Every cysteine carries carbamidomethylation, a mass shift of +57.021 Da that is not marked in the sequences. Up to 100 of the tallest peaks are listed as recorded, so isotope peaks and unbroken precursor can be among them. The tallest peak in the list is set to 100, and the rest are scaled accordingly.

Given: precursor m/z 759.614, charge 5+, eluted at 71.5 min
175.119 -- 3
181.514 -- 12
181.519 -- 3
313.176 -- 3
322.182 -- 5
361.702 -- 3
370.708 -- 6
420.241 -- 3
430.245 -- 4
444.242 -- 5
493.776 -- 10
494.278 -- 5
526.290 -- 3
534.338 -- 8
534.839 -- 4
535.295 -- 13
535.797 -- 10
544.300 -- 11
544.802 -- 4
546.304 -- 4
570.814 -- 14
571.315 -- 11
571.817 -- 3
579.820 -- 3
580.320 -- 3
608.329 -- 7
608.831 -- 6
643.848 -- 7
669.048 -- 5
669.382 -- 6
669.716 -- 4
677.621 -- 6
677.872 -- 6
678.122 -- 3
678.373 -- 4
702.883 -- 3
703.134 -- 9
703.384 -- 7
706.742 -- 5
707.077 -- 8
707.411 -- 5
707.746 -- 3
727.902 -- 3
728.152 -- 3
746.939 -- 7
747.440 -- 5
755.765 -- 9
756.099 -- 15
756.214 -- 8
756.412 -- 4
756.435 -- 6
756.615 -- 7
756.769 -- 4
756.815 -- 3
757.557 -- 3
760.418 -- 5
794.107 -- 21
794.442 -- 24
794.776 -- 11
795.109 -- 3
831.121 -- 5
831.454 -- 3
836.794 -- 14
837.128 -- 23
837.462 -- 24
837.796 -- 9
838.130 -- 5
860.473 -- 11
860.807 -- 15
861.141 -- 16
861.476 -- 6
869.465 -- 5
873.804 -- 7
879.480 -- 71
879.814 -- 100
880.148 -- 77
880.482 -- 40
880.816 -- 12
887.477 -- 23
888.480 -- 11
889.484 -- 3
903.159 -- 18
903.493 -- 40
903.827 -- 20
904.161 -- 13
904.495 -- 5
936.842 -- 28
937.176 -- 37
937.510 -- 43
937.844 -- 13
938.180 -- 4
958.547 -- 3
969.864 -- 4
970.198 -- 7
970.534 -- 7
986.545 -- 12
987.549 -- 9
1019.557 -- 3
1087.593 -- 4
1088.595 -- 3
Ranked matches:
- ELRFPPFVTAGAQDFIAAALADRPGDRPTALQLLR 0.99
Share of listed intensity explained: 90%
Bonds covered: 16 of 34
Species: Chlamydomonas reinhardtii
Precursor neutral mass: 3793.034 Da
Residues whose order the peaks leave open: E1-F4, A17-D22, R23-D26, R27-L34
Peak labels: y1 (175.12); b5-H2O++ (313.18); b5++ (322.18); b6-H2O++ (361.70); b6++ (370.71); b7++ (444.24); b8++ (493.78); b8++ M+1 (494.28); y9++ (534.34); y9++ M+1 (534.84); b9-H2O++ (535.30); b9-H2O++ M+1 (535.80); b9++ (544.30); b9++ M+1 (544.80); b4 (546.30); b10-H2O++ (570.81); b10-H2O++ M+1 (571.32); b10-H2O++ M+2 (571.82); b10++ (579.82); b10++ M+1 (580.32); b11++ (608.33); b11++ M+1 (608.83); b12++ (643.85); y19+++ (669.05); y19+++ M+1 (669.38); y19+++ M+2 (669.72); y20+++ (706.74); y20+++ M+1 (707.08); y20+++ M+2 (707.41); y20+++ M+3 (707.75); y13++ (746.94); y13++ M+1 (747.44); y21+++ (755.77); y21+++ M+1 (756.10); prec-NH3^5 (756.21); prec-NH3^5 M+1 (756.41); y21+++ M+2 (756.44); prec-NH3^5 M+2 (756.62); y21+++ M+3 (756.77); prec-NH3^5 M+3 (756.82); y22+++ (794.11); y22+++ M+1 (794.44); y22+++ M+2 (794.78); y22+++ M+3 (795.11); y23+++ (836.79); y23+++ M+1 (837.13); y23+++ M+2 (837.46); y23+++ M+3 (837.80); y24+++ (860.47); y24+++ M+1 (860.81); y24+++ M+2 (861.14); y24+++ M+3 (861.48); b7-H2O (869.47); y25+++ (879.48); y25+++ M+1 (879.81); y25+++ M+2 (880.15); y25+++ M+3 (880.48); b7 (887.48); b7 M+1 (888.48); b7 M+2 (889.48); y26+++ (903.16); y26+++ M+1 (903.49); y26+++ M+2 (903.83); y26+++ M+3 (904.16); y27+++ (936.84); y27+++ M+1 (937.18); y27+++ M+2 (937.51); y27+++ M+3 (937.84); y18-H2O++ (958.55); y28+++ (969.86); y28+++ M+1 (970.20); y28+++ M+2 (970.53); b8 (986.55); b8 M+1 (987.55); b9 (1087.59); b9 M+1 (1088.60)

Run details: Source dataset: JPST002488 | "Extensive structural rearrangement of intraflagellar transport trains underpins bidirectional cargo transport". The sample was prepared from Chlamydomonas reinhardtii. Protein cleavage by trypsin. Instrument for these spectra: Orbitrap Eclipse.